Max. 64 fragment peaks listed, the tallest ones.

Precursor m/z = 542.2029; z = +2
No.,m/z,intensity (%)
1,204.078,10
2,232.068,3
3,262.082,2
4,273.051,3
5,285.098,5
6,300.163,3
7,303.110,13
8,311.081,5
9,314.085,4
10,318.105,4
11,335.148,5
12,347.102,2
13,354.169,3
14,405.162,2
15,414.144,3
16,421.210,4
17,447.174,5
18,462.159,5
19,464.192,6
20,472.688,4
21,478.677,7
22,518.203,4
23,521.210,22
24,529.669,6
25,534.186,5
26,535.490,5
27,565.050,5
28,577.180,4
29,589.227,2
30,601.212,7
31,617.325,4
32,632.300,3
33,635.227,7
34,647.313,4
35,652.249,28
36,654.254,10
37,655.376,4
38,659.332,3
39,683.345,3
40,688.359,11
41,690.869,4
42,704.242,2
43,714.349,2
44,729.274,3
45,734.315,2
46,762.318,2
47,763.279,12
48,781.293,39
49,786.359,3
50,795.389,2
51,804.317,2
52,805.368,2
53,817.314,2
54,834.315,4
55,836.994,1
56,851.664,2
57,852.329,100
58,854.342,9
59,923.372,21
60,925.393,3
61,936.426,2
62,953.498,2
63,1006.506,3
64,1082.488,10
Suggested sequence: C[Carbamidomethyl]AAEMGEC[Carbamidomethyl]R - high, 99%
Mass error: -2.8 ppm; Bond coverage: 7 of 8; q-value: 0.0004; Neutral mass: 1082.391 Da; Order not shown by the fragments: C8-R9
Marked peaks: 204.078 (a2), 285.098 (b3-H2O), 303.110 (b3), 335.148 (y2), 347.102 (GEC[Carbamidomethyl] internal), 414.144 (b4-H2O), 464.192 (y3), 521.210 (y4), 635.227 (y5-NH3), 652.249 (y5), 763.279 (y6-H2O), 781.293 (y6), 834.315 (y7-H2O), 852.329 (y7), 923.372 (y8)

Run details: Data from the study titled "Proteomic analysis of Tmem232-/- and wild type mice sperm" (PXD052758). Biological source: Mus musculus. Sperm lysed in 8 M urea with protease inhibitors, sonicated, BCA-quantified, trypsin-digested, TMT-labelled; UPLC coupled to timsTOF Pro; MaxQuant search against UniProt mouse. The protease used was trypsin. Tandem mass spectra were obtained on timsTOF Pro. Processing: isotope clusters collapsed and converted to charge 1; other peaks left as measured.